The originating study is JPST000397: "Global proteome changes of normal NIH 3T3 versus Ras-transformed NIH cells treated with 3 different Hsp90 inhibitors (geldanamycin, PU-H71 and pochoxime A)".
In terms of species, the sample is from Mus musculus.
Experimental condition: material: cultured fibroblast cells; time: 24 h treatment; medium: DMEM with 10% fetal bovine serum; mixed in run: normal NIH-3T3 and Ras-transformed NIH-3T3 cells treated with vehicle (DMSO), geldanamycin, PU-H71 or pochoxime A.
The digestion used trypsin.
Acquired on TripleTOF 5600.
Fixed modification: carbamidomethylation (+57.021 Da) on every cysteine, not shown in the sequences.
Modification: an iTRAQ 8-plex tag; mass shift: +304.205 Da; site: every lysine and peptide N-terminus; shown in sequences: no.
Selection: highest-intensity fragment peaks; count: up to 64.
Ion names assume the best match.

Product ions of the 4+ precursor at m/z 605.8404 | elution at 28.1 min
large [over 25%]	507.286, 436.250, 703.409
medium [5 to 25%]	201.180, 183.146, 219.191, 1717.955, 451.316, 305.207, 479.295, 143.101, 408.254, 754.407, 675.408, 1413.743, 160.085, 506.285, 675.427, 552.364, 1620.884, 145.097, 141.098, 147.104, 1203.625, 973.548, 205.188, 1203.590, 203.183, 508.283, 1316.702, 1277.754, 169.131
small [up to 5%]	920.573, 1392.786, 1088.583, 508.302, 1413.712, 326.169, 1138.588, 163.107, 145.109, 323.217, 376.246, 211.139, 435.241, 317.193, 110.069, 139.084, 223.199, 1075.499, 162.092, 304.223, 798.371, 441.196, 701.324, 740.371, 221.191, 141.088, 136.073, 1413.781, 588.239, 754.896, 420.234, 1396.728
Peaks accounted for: 326.169 internal-PLD | 408.254 a1 | 436.250 b1 | 441.196 internal-PLDD | 451.316 y1 | 479.295 a2 | 507.286 b2 | 552.364 y2 | 703.409 b4 | 754.407 y11(2+) | 920.573 y6 | 1277.754 y9 | 1392.786 y10 | 1620.884 y12 | 1717.955 y13
Candidate peptides:
1. MAPVPLDDSNRPASLTK | high
Theoretical neutral mass: 2419.3355 Da; Protein: Bcl-2-associated transcription factor 1 (Bclaf1, Q8K019); Residues: 549-565; Observed mass: 2419.332 Da; Order taken from the database: P3-V4, S9-R11, P12-L15